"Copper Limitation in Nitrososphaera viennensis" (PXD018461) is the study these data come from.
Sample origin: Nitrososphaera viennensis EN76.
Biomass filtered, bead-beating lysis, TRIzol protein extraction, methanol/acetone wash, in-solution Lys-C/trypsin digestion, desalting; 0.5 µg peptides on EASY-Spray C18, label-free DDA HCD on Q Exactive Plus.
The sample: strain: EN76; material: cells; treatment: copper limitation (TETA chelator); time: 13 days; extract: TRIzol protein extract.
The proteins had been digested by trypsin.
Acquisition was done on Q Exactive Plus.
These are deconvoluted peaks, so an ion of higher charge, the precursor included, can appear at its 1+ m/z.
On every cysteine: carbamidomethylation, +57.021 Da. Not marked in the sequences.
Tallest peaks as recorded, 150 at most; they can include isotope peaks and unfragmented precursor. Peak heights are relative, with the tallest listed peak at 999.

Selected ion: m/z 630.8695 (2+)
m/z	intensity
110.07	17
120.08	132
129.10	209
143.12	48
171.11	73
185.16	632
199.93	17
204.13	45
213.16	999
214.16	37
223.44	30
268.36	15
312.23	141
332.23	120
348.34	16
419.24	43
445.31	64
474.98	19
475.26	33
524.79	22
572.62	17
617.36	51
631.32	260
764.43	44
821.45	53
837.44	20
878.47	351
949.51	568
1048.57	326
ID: VLVAGGFGDLKGK (0.99)
Molecular formula: C58H97N15O16
Precursor error: +0.5 ppm
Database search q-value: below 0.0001
Protein match: Uncharacterized aminotransferase OR putativesoluble hydrogenase, small subunit (NVIE_011960, A0A060HFQ8)
Taxon: Nitrososphaera viennensis
Neutral mass: 1259.724 Da
Order taken from the database: V1-L2, G8-D9, G12-K13
Ion assignments:
| m/z | ion |
|---|---|
| 120.08 | immonium F |
| 129.10 | y1-H2O |
| 143.12 | internal-VA-CO |
| 171.11 | internal-VA |
| 185.16 | a2 |
| 204.13 | y2 |
| 213.16 | b2 |
| 214.16 | b2 isotope |
| 312.23 | b3 |
| 332.23 | y3 |
| 445.31 | y4 |
| 475.26 | y10++ |
| 524.79 | y11++ |
| 617.36 | y6 |
| 764.43 | y7 |
| 821.45 | y8 |
| 878.47 | y9 |
| 949.51 | y10 |
| 1048.57 | y11 |